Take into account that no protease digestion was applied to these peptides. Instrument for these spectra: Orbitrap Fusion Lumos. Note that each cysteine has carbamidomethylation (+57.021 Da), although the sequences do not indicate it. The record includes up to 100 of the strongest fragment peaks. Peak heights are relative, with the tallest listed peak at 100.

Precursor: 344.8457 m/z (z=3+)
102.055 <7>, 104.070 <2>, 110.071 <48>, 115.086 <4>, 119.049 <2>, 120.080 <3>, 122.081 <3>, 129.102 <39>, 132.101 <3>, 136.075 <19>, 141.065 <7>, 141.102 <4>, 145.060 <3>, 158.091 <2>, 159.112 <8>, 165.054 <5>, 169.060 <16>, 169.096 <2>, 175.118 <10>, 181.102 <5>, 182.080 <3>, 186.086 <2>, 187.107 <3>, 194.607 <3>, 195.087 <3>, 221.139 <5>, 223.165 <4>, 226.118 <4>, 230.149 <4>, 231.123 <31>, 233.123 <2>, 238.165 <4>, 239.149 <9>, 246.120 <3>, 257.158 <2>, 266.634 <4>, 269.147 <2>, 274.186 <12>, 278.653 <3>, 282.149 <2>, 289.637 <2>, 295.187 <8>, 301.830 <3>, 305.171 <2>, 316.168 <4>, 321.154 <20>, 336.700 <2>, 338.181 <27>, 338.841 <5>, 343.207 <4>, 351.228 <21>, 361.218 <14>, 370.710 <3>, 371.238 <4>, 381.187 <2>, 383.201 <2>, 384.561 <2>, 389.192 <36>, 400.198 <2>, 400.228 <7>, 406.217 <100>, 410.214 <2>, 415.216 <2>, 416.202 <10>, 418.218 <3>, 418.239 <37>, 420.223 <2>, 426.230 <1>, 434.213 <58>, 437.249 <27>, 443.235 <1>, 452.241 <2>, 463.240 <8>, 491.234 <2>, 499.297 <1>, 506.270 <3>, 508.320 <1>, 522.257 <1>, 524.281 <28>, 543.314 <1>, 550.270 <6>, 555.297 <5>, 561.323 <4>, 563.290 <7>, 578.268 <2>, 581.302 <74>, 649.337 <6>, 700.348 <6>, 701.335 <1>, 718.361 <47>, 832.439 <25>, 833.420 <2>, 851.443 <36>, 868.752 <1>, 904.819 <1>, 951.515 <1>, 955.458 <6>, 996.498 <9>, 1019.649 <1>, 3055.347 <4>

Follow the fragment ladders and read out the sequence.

The precursor at m/z 344.8457 with charge 3+ has a neutral mass of 1031.515 Da.

The y ions, taken from the C-terminus, build up from water plus a proton (19.018):
y1 182.080: +163.062 = Y
y2 338.181: +156.101 = R
y3 437.249: +99.068 = V
y4 524.281: +87.032 = S
y5 581.302: +57.021 = G
y6 718.361: +137.059 = H
Last y -> MH+ (whole peptide): 314.16 = a gap consistent with K + W

From these steps alone: <314.16>HGSVRY.

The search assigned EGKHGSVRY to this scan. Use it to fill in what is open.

- EGK: calculated 314.159, observed 314.16
Its calculated mass is 1031.515 Da, and the precursor gives 1031.515.

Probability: 99%
Fragment ions:
  102.06 a1
  110.07 Imm-H
  136.08 Imm-Y
  145.06 internal GS
  159.11 internal SV-CO
  169.06 b2-H2O
  169.10 internal SV-H2O
  182.08 y1
  187.11 internal SV
  195.09 internal HG
  246.12 b5-H2O^2
  282.15 y5-H2O^2
  289.64 b6-H2O^2
  301.83 y8^3
  321.15 y2-NH3
  338.18 y2
  338.84 parent-H2O^3
  343.21 internal SVR
  381.19 internal HGSV
  400.23 internal GSVR
  410.21 internal KHGS
  415.22 y7-NH3^2
  420.22 y3-NH3
  426.23 b8^2
  434.21 b4-H2O
  437.25 y3
  443.24 y8-H2O^2
  452.24 y8^2
  491.23 b5-H2O
  506.27 y4-H2O
  524.28 y4
  563.29 y5-H2O
  578.27 b6-H2O
  581.30 y5
  700.35 y6-H2O
  701.34 y6-NH3
  718.36 y6
  851.44 b8